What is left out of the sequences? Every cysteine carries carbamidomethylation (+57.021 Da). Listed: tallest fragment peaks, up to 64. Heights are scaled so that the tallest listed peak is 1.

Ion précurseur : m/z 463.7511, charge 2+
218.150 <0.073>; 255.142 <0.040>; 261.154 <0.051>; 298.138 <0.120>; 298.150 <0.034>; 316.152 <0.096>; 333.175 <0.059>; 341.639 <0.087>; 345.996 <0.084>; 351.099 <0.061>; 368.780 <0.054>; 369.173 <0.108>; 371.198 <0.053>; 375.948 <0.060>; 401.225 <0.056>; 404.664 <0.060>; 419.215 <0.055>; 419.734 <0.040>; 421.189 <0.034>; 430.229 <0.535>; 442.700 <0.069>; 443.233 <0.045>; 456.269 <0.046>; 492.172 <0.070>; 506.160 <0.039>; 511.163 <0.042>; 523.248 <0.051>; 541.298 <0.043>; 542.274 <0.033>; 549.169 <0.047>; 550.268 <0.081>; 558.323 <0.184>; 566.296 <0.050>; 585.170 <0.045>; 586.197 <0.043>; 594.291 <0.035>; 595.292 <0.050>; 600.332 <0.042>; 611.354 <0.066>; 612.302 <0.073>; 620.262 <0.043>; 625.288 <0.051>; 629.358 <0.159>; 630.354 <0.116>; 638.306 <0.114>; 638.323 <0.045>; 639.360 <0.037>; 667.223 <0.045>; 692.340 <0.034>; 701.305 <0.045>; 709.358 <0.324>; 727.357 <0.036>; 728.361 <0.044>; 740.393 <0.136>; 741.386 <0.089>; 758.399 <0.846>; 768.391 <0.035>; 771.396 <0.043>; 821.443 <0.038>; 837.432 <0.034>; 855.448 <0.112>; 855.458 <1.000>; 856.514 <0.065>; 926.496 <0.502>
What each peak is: [(218.150, "y2"), (333.175, "y3"), (430.229, "y4"), (558.323, "y5"), (629.358, "y6"), (758.399, "y7"), (855.458, "y8"), (298.138, "b3"), (369.173, "b4"), (709.358, "b7"), (316.152, "y3-17"), (541.298, "y5-17"), (611.354, "y6-18"), (740.393, "y7-18"), (741.386, "y7-17"), (371.198, "y7-17^2+"), (837.432, "y8-18"), (926.496, "p")]
Peptide matches:
  APEAKPDAK (high, 99%)
Elemental formula: C40H67N11O14; Error: +0.8 ppm; Matched intensity: 64%; Bonds covered: 7 of 8; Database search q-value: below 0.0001; Protein: 3-methylmercaptopropionyl-CoA ligase (CCNA_00970, A0A0H3C895); Precursor neutral mass: 925.488 Da

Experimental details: This sample is of Caulobacter vibrioides NA1000 origin. The sample: strain: NA1000; medium: PYE. Cleaved with trypsin. Spectra from timsTOF Pro.